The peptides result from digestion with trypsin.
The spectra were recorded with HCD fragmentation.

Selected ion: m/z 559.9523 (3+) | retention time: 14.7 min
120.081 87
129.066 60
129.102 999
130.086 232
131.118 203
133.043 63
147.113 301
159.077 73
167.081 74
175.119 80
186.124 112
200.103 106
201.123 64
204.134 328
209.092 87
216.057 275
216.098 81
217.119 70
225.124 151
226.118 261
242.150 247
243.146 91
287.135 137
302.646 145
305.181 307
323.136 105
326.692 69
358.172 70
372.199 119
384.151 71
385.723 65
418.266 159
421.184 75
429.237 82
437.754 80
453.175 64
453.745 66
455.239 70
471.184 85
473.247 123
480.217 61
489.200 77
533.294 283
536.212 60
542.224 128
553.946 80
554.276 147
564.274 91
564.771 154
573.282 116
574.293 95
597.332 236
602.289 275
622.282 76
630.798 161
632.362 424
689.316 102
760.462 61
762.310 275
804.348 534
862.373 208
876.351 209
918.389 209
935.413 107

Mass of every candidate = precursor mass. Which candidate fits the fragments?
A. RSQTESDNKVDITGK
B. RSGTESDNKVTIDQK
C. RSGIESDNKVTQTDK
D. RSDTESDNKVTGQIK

A, which is RSQTESDNKVDITGK.

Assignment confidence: 99%
Assignments: y1-H2O (129.102); y1-NH3 (130.086); y1 (147.113); internal TG (159.077); y2-H2O (186.124); y4-NH3^2 (201.123); y2 (204.134); internal SQ (216.098); internal NK (243.146); y3 (305.181); internal DNK (358.172); b3 (372.199); y4 (418.266); y8-NH3^2 (429.237); y8^2 (437.754); b4-H2O (455.239); b4 (473.247); y5 (533.294); precursor-H2O^3 (553.946); precursor-NH3^3 (554.276); b10-H2O^2 (564.274); b10-NH3^2 (564.771); b10^2 (573.282); a5 (574.293); b5 (602.289); b11-NH3^2 (622.282); b11^2 (630.798); y6 (632.362); b6 (689.316); y7 (760.462); b7 (804.348); b8 (918.389)